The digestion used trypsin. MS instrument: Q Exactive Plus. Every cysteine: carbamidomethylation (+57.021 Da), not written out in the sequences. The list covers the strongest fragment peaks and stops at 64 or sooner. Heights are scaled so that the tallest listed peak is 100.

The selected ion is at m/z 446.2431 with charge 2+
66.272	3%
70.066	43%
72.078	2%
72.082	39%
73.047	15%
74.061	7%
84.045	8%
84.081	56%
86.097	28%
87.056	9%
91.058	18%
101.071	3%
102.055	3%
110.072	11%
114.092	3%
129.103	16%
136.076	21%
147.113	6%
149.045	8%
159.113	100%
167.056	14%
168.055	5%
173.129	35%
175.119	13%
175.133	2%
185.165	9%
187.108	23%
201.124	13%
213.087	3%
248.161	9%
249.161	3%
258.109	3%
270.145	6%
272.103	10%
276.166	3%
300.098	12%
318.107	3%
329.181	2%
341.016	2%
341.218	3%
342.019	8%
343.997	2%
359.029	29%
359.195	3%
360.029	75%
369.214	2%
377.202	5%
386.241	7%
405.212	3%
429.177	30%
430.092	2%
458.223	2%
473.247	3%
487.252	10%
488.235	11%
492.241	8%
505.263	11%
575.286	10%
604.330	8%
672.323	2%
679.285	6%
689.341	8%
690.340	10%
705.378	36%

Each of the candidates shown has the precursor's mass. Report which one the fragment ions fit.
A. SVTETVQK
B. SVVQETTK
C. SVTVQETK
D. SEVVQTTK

Candidate C, SVTVQETK. Ion types: b and y; matched: 4 for A, 4 for B, 7 for C and 2 for D.

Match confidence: high
What each peak is: 147.113 [y1 +K]; 248.161 [y2 +T]; 377.202 [y3 +E]; 505.263 [y4 +Q]; 604.330 [y5 +V]; 705.378 [y6 +T]; 187.108 [b2 +SV]; 129.103 [y1-H2O]; 359.195 [y3-H2O]; 487.252 [y4-H2O]; 488.235 [y4-NH3]; 270.145 [b3-H2O]; 369.214 [b4-H2O]; 159.113 [a2]; 329.181 [int. TVQ]; 458.223 [int. TVQE]; 72.082 [Imm-V]; 74.061 [Imm-T]; 84.045 [Imm-E-H2O]; 84.081 [Imm-K-NH3]; 101.071 [Imm-Q]; 102.055 [Imm-E]